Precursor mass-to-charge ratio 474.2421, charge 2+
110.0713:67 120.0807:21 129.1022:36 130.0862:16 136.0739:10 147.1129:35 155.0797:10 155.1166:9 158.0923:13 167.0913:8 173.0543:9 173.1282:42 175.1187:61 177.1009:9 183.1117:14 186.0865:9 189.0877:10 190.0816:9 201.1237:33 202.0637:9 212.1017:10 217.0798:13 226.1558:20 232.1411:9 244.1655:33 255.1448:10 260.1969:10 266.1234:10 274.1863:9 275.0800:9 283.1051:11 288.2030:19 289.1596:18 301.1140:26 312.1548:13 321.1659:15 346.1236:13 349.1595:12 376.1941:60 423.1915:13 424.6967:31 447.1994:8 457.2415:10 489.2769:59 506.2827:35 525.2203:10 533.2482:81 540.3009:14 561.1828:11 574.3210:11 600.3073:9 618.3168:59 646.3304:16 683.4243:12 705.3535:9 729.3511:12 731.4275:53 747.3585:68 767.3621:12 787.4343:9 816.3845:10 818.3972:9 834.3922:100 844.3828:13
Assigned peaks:
y1: 175.12
y2: 232.14
y3: 289.16
y4: 376.19
y5: 489.28
y6: 618.32
y7: 747.36
y8: 834.39
b2: 201.12
y1-NH3: 158.09
y6-H2O: 600.31
y7-H2O: 729.35
y8-H2O: 816.38
b2-H2O: 183.11
b3-H2O: 312.15
a2: 173.13
internal SE-CO: 189.09
internal SE: 217.08
internal SEE: 346.12
Candidate sequences:
* LSEELSGGR: strong, 90%
Intensity explained: 43%
Cleavages seen: 8 of 8
Observed mass: 946.470 Da
Order not fixed by the main ion series: none

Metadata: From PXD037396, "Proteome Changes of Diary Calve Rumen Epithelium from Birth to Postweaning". The sample was taken from Bos taurus. Sample conditions: strain: Holstein; material: rumen epithelium. Protease for the digest: trypsin. MS2 spectra: HCD, acquired on Q Exactive HF.